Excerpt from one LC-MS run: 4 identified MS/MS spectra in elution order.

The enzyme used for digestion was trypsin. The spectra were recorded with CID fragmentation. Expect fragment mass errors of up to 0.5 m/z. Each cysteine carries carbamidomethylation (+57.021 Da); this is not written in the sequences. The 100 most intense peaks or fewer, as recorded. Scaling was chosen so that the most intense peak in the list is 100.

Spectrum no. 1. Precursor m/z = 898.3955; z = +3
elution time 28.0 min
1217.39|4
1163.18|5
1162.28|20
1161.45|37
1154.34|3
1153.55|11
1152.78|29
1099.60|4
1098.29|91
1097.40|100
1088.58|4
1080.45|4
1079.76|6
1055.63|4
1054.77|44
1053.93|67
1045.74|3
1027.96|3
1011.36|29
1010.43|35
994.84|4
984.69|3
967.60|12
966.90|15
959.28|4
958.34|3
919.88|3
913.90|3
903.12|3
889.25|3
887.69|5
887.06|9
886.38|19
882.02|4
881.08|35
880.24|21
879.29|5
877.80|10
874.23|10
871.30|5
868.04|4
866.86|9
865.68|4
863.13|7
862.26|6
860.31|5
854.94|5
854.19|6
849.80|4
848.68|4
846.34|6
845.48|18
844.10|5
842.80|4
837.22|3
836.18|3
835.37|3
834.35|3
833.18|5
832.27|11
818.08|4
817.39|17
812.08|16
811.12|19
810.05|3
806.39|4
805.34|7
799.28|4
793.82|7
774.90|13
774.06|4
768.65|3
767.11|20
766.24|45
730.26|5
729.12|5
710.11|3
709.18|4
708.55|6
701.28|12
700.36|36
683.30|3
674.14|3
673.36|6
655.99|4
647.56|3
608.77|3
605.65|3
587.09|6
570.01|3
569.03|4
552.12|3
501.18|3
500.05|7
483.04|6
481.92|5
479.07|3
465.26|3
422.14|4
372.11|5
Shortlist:
* GGEQQSSSQDAAMAESSGAANPEAEKR (prob. 0.99)
Elemental formula: C104H169N35O47S
Matched peaks: 1097.40 y22++, 1053.93 y21++, 1161.45 y23++, 1010.43 y20++, 1152.78 y23-H2O++, 845.48 y17++, 817.39 b17-H2O++ or y24+++, 966.90 y19++, 372.11 b4+

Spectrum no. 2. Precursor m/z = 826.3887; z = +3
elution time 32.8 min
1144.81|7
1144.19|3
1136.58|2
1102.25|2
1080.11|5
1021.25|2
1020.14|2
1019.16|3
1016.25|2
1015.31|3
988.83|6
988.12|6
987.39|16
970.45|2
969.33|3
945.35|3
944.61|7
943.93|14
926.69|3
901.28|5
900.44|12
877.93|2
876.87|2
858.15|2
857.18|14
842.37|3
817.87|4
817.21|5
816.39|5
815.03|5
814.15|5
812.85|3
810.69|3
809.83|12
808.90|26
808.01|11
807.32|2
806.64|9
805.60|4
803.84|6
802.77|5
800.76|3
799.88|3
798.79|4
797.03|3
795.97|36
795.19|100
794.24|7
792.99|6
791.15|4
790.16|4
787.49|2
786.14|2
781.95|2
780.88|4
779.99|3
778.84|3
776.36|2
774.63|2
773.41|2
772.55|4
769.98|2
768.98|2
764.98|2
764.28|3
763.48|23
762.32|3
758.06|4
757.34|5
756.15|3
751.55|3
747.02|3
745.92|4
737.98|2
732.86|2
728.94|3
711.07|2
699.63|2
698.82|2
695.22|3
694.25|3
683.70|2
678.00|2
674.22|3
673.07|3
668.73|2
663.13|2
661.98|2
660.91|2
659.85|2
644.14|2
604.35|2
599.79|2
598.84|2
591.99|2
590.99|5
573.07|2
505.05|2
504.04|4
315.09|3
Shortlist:
* (ac)-M(ox)EGQSSSAPSTTTASSSKPPEVPR (prob. 0.90)
Elemental formula: C100H165N29O42S
Matched peaks: 763.48 y23+++, 987.39 y20++, 943.93 y19++, 857.18 y17++, 900.44 y18++

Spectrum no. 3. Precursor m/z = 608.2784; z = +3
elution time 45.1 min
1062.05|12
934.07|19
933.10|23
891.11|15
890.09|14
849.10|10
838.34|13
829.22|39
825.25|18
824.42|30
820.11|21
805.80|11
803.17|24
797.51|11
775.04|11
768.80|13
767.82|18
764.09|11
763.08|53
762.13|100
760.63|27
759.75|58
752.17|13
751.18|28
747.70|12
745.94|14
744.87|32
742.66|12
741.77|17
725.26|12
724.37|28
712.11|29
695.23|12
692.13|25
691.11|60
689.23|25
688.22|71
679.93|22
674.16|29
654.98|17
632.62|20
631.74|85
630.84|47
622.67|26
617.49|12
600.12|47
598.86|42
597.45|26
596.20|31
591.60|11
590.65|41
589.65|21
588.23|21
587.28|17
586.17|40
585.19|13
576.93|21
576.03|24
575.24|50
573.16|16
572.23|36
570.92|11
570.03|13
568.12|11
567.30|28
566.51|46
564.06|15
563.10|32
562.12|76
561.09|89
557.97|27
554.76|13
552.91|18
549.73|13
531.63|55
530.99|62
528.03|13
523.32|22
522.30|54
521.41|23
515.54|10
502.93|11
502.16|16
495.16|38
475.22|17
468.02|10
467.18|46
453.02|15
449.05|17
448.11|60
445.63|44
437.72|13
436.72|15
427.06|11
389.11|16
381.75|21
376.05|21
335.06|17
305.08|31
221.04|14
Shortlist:
* DPESHGGPPDCILLCR (prob. 0.99)
Elemental formula: C75H119N23O26S2
Matched peaks: 561.09 y4+, 631.74 b12++, 688.22 b13++, 448.11 y3+, 575.24 b11++, 495.16 b10++, 572.23 y9++, 744.87 b14++, 674.16 y5+, 335.06 y2+, 449.05 y3+ isotope, 389.11 b8++, 805.80 y14++

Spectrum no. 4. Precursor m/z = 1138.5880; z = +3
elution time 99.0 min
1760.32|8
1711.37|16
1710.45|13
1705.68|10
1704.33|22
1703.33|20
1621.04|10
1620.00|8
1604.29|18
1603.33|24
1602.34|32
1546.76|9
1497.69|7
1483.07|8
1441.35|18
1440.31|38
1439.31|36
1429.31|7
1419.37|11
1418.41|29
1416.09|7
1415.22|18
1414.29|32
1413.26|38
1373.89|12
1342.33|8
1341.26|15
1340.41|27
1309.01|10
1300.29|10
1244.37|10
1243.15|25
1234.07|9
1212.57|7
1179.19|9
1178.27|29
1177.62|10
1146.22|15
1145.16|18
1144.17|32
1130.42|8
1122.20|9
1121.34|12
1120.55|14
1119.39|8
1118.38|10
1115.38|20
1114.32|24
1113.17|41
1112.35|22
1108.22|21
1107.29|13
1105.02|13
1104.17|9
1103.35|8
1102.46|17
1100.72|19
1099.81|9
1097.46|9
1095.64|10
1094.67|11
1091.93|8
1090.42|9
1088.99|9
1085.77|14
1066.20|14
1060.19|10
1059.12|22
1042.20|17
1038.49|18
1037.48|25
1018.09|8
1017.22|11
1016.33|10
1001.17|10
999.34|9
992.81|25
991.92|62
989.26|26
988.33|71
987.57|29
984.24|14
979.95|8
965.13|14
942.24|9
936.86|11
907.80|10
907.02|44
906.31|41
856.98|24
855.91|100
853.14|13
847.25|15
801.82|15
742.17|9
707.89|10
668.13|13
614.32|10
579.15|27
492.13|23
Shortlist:
* VLIDNIEDFAPIVYTPTVGLVCQNYSGLFR (prob. 0.99)
Elemental formula: C157H241N37O46S
Matched peaks: 988.33 y17++, 991.92 b18-H2O++, 906.31 y16++, 1113.17 b10-NH3+, 1413.26 y12+, 1440.31 b13+ isotope, 1439.31 b13+, 1414.29 y12+ isotope, 1144.17 y9+, 1340.41 b12+, 579.15 y5+, 1037.48 y18++, 1243.15 y10+, 1114.32 b10-NH3+ isotope, 492.13 y4+, 1059.12 b9+, 1112.35 b10-H2O+, 1145.16 y9+ isotope, 1042.20 b9-NH3+, 1711.37 y15+ isotope, 1341.26 b12+ isotope, 984.24 y8+, 1085.77 b20++, 668.13 b6+, 1710.45 y15+, 1060.19 b9+ isotope, 1309.01 y23++, 1546.76 b28++, 742.17 y6+, 1620.00 b29++, 1130.42 b10+